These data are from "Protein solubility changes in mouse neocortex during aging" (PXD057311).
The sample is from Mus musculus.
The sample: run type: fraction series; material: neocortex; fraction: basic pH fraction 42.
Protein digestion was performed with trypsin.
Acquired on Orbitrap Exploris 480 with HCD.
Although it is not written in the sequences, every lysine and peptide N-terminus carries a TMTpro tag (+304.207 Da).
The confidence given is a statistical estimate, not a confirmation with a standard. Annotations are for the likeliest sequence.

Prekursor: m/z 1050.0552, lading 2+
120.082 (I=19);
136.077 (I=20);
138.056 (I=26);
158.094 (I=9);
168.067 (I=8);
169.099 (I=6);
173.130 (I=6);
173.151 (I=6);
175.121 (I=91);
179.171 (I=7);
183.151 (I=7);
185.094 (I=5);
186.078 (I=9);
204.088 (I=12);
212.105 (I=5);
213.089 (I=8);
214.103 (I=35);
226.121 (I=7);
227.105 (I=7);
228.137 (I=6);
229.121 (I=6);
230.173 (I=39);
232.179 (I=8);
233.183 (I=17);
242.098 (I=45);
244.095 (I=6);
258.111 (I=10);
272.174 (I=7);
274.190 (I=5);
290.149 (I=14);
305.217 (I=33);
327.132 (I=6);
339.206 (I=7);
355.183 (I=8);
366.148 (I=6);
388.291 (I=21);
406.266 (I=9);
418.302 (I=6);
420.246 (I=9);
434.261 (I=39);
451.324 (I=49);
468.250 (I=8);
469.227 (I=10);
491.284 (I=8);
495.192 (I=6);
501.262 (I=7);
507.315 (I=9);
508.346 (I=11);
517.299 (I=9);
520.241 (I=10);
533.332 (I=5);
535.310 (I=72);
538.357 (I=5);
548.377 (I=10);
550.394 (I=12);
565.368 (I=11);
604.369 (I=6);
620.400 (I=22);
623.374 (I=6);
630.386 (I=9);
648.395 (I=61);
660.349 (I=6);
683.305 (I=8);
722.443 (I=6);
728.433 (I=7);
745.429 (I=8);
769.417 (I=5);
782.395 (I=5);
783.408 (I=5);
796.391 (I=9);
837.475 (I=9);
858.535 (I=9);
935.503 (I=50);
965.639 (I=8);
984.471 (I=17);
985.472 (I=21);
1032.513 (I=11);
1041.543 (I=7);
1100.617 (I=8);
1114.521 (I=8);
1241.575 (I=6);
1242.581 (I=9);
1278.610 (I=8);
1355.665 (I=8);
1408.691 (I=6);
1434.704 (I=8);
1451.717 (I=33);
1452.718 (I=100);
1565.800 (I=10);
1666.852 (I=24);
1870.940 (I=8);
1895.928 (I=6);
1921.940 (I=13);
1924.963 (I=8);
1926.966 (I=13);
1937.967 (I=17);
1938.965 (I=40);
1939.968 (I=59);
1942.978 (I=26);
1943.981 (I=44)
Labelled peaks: 136.077 imm. Y, 158.094 y1-17, 175.121 y1, 290.149 y2, 305.217 cleaved tag, 339.206 int(PLQ), 406.266 a1, 434.261 b1, 468.250 int(PLQE), 507.315 a2, 517.299 b2-18, 520.241 y4, 535.310 b2, 620.400 a3, 630.386 b3-18, 648.395 b3, 683.305 y5, 796.391 y6, 858.535 b5, 984.471 y8, 985.472 y8 13C, 1041.543 precursor-17^2, 1241.575 y10, 1242.581 y10 13C, 1451.717 y12
Best match: ETIPLQESTLYTEDR
Estimated probability: 99%
Mods: only the fixed ones
Elemental formula: C85[13C]7H148N20[15N]2O33
Calculated mass: 2098.0755 Da
Error: +9.7 ppm
Explained intensity: 34%
Bonds covered: 10 of 14
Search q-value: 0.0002
Residues the ladder does not order: P4-L5, Q6-E7, S8-T9, T12-E13